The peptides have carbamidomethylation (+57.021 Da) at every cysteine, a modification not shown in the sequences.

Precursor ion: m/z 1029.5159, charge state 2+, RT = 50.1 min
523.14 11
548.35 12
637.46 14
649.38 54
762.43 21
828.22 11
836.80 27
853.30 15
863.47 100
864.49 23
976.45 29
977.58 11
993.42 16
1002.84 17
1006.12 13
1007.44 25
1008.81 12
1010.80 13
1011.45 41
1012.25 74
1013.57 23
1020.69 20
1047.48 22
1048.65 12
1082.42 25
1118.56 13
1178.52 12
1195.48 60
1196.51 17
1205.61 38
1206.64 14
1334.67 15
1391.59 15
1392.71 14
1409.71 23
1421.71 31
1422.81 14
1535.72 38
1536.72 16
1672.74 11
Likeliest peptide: ISNAHNSESAAITITSTNAR
Conf.: very high
Theoretical neutral mass: 2057.0138 Da | Precursor error: +1.7 ppm | Cleavages seen: 12 of 19 | Protein's organism: Saccharomyces cerevisiae | Precursor neutral mass: 2057.017 Da | Residues the ladder does not order: I1-A4, S16-R20
Interpreted peaks: 523.14 b5 | 548.35 y5 | 637.46 b6 | 649.38 y6 | 762.43 y7 | 836.80 y16^2+ | 853.30 b8 | 863.47 y8 | 864.49 y8 isotope | 976.45 y9 | 977.58 y9 isotope | 993.42 b10-H2O | 1011.45 b10 | 1020.69 p-H2O^2+ | 1047.48 y10 | 1048.65 y10 isotope | 1082.42 b11 | 1118.56 y11 | 1178.52 b12-NH3 | 1195.48 b12 | 1196.51 b12 isotope | 1205.61 y12 | 1206.64 y12 isotope | 1334.67 y13 | 1391.59 b14-H2O | 1392.71 b14-H2O isotope | 1409.71 b14 | 1421.71 y14 | 1422.81 y14 isotope | 1535.72 y15 | 1536.72 y15 isotope | 1672.74 y16

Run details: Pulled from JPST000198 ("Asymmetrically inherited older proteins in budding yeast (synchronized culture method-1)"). This sample is of Saccharomyces cerevisiae origin. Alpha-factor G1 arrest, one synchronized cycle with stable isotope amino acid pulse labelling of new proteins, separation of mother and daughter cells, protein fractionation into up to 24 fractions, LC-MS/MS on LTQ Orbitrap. Sample details: material: daughter cells; treatment: alpha-factor synchronization; time: one cell cycle after G1 release; fraction: fraction 16. Enzyme used for proteolysis: trypsin. The data come from LTQ Orbitrap. Fragment m/z values are accurate only to about 0.5.